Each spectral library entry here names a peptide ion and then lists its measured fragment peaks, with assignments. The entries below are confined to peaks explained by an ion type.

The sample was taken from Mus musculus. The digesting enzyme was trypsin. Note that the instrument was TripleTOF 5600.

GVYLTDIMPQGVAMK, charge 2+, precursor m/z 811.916
136.0752	27	imm. Y
278.1503	10	y2
378.2034	7	internal YLT
433.2472	15	b4
493.2297	5	internal YLTD
505.2862	15	y5
534.2836	7	b5
631.2969	10	b6-H2O
730.3889	88	y7
861.4330	61	y8
893.4484	13	b8
974.5174	40	y9
1089.5413	54	y10
1157.5876	5	b11-H2O
1190.5751	100	y11
1303.6584	20	y12
1345.6671	5	b13
1466.7327	9	y13
P(correct): 99%

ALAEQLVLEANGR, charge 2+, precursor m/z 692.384
185.1249	13	b2
201.0876	13	internal AE
346.1802	19	y3
385.2053	13	b4
417.2136	31	y4
546.2550	50	y5
626.3629	14	b6
659.3505	77	y6
725.4303	25	b7
758.4257	100	y7
838.4907	13	b8
871.5003	69	y8
1128.6116	27	y10
P(correct): 99%